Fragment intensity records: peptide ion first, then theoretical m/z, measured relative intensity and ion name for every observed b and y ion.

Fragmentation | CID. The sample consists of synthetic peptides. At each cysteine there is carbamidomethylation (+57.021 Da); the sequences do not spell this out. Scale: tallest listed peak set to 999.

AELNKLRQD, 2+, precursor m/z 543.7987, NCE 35
201.087(190) <b2+>, 262.103(40) <y2+>, 314.171(80) <b3+>, 330.195(40) <y5++>, 335.200(10) <b6++>, 387.217(180) <y6++>, 413.251(90) <b7++>, 418.204(410) <y3+>, 428.214(90) <b4+>, 443.759(999) <y7++>
477.280(549) <b8++>, 508.280(160) <y8++>, 531.289(639) <y4+>, 556.309(30) <b5+>, 659.383(310) <y5+>, 669.393(140) <b6+>, 773.426(400) <y6+>, 825.494(170) <b7+>, 886.510(180) <y7+>

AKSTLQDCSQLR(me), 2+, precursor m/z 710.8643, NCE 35
287.171(30) <b3+>, 302.219(60) <y2+>, 315.184(10) <b6++>, 388.219(50) <b4+>, 430.277(50) <y3+>, 452.713(40) <b8++>, 501.303(150) <b5+>, 517.309(170) <y4+>, 560.259(10) <b10++>, 567.782(20) <y9++>
611.298(90) <y10++>, 616.801(10) <b11++>, 629.362(190) <b6+>, 675.346(290) <y11++>, 677.340(749) <y5+>, 744.389(230) <b7+>, 792.367(669) <y6+>, 904.419(30) <b8+>, 920.425(999) <y7+>, 991.451(50) <b9+>
1033.510(300) <y8+>, 1119.510(80) <b10+>, 1134.557(450) <y9+>, 1221.589(979) <y10+>, 1232.594(110) <b11+>

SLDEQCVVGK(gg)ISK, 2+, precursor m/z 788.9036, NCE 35
234.145(40) <y2+>, 316.150(40) <b3+>, 347.229(150) <y3+>, 373.232(40) <y6++>, 445.193(50) <b4+>, 566.811(20) <y9++>, 573.251(50) <b5+>, 589.367(130) <y4+>, 631.332(80) <y10++>, 646.388(999) <y5+>
688.846(420) <y11++>, 715.851(40) <b12++>, 733.282(80) <b6+>, 745.457(509) <y6+>, 832.351(100) <b7+>, 844.525(220) <y7+>, 931.419(140) <b8+>, 988.440(30) <b9+>, 1004.556(400) <y8+>, 1132.614(150) <y9+>
1230.578(160) <b10+>, 1261.657(30) <y10+>, 1343.662(150) <b11+>, 1376.684(50) <y11+>, 1430.694(50) <b12+>

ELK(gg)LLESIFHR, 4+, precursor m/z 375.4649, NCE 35
243.134(40) <b2+>, 263.473(20) <y6+++>, 286.669(10) <y4++>, 299.682(10) <b4++>, 301.168(330) <y7+++>, 312.178(20) <y2+>, 330.185(150) <y5++>, 338.863(120) <y8+++>, 356.224(30) <b5++>, 394.706(809) <y6++>
419.575(120) <y9+++>, 442.247(20) <b10+++>, 451.248(999) <y7++>, 459.246(20) <y3+>, 507.790(140) <y8++>

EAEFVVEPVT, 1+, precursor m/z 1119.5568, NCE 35
330.130(10) <b3+>, 445.229(50) <y4+>, 477.198(10) <b4+>, 544.298(30) <y5+>, 576.266(100) <b5+>, 675.335(200) <b6+>, 790.435(30) <y7+>, 804.377(999) <b7+>, 901.430(70) <b8+>, 1000.499(539) <b9+>

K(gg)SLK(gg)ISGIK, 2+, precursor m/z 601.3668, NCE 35
260.197(100) <y2+>, 317.218(240) <y3+>, 330.177(210) <b2+>, 343.203(30) <b4++>, 380.240(20) <y6++>, 404.250(999) <y4+>, 436.782(10) <y7++>, 443.261(350) <b3+>, 471.772(60) <b7++>, 480.298(20) <y8++>
517.334(809) <y5+>, 528.314(70) <b8++>, 685.399(440) <b4+>, 759.472(679) <y6+>, 798.483(599) <b5+>, 872.556(949) <y7+>, 885.515(190) <b6+>, 942.537(180) <b7+>, 959.588(460) <y8+>, 1055.621(519) <b8+>

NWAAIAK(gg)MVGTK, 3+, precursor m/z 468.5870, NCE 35
147.113(10) <y1+>, 248.160(10) <y2+>, 301.130(120) <b2+>, 305.182(90) <y3+>, 372.167(30) <b3+>, 389.218(60) <y6++>, 404.250(60) <y4+>, 424.737(120) <y7++>, 435.235(20) <b7++>, 443.204(170) <b4+>
481.279(50) <y8++>, 516.797(140) <y9++>, 535.291(70) <y5+>, 552.316(999) <y10++>, 556.288(20) <b5+>, 627.325(20) <b6+>, 629.324(20) <b11++>, 645.355(110) <y11++>, 777.429(10) <y6+>, 848.466(10) <y7+>

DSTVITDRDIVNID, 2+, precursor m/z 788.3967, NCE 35
247.129(30) <y2+>, 361.172(100) <y3+>, 403.182(20) <b4+>, 460.240(100) <y4+>, 516.266(40) <b5+>, 558.780(40) <b10++>, 573.324(10) <y5+>, 608.314(80) <b11++>, 617.314(20) <b6+>, 636.843(20) <y11++>
665.336(509) <b12++>, 688.351(20) <y6+>, 721.878(999) <b13++>, 730.883(40) <y13++>, 732.341(30) <b7+>, 844.452(30) <y7+>, 888.442(40) <b8+>, 959.479(40) <y8+>, 1003.469(30) <b9+>, 1060.527(90) <y9+>
1116.553(380) <b10+>, 1173.611(70) <y10+>, 1215.622(519) <b11+>, 1329.664(180) <b12+>